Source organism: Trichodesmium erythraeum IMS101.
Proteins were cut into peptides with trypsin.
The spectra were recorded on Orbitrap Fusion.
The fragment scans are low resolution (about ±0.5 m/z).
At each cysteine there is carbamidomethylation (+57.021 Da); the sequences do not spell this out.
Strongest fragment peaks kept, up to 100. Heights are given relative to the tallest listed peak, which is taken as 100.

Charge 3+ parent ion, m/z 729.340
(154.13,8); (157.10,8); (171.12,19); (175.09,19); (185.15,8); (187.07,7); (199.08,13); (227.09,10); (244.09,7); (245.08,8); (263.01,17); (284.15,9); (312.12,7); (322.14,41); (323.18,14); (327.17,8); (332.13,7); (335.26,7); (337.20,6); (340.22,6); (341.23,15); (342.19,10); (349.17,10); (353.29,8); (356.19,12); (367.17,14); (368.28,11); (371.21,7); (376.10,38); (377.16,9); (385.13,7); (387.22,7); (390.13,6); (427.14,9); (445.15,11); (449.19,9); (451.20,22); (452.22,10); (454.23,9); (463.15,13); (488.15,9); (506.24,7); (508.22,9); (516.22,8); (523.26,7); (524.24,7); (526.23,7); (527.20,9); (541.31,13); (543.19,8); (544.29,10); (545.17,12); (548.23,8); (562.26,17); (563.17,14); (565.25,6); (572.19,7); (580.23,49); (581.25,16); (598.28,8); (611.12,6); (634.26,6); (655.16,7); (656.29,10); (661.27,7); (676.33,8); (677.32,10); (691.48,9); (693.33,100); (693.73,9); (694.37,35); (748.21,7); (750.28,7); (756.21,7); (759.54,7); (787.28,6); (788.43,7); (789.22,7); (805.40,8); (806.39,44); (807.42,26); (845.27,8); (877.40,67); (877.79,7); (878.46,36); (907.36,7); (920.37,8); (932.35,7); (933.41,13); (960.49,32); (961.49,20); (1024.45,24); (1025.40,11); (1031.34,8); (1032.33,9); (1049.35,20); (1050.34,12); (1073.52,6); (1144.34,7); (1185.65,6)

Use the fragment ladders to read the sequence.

Given a precursor m/z of 729.340 and a charge of 3+, the neutral mass equals 2184.998 Da.

With water plus a proton (19.018) as the starting point, the y ladder from the C-terminus reads:
y1 175.09: +156.07 = R
y2 322.14: +147.05 = F
y3 451.20: +129.06 = E
y4 580.23: +129.03 = E
y5 693.33: +113.10 = L/I
y6 806.39: +113.06 = L/I
y7 877.40: +71.01 = A
y8 1024.45: +147.05 = perhaps F, or M(+15.99)
Step from the last y ion to MH+: 1161.56 = a gap (residues unknown)

b ladder as read from the N-terminus, with a proton (1.007) as the base:
b2 263.01: +262.00 = maybe D + F, or D + M(+15.99), or M + M, or V + Y; order not shown
b3 376.10: +113.09 = L/I
b4 463.15: +87.05 = S
b5 562.26: +99.11 = V
b7 805.40: +243.14 = maybe D + K/Q, or E + N, or G + W, or R + S; order not shown
b8 920.37: +114.97 = D
b9 1049.35: +128.98 = E

Across the two ladders, b 1049.35 to the complement of y 1024.45: 113.21 = L/I

These singly charged ions give only part of the sequence: {262.00}LSV{243.14}DEL{147.05}ALLEEFR. Read L as L or I.

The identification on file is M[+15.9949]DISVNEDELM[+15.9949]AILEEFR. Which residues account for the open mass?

262.00 Da is M[+15.9949]D, whose residues add up to 262.062.
243.14 Da is NE, whose residues add up to 243.086.
147.05 Da is M[+15.9949], whose residues add up to 147.035.
The peptide's calculated mass is 2184.992 Da.

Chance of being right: 99%
Peak annotations:
157.10 → y1-H2O
175.09 → y1
245.08 → b2-H2O
263.01 → b2
322.14 → y2
376.10 → b3
377.16 → b3 isotope
445.15 → b4-H2O
451.20 → y3
463.15 → b4
516.22 → b9-H2O^2+
544.29 → b5-H2O
562.26 → b5
580.23 → y4
581.25 → y4 isotope
655.16 → b11^2+
676.33 → b6 or y5-NH3
691.48 → y11^2+
693.33 → y5
787.28 → b7-H2O
788.43 → y6-H2O
805.40 → b7
806.39 → y6
807.42 → y6 isotope
877.40 → y7
920.37 → b8
933.41 → b16^2+
1024.45 → y8
1025.40 → y8 isotope
1031.34 → b9-H2O
1049.35 → b9
1050.34 → b9 isotope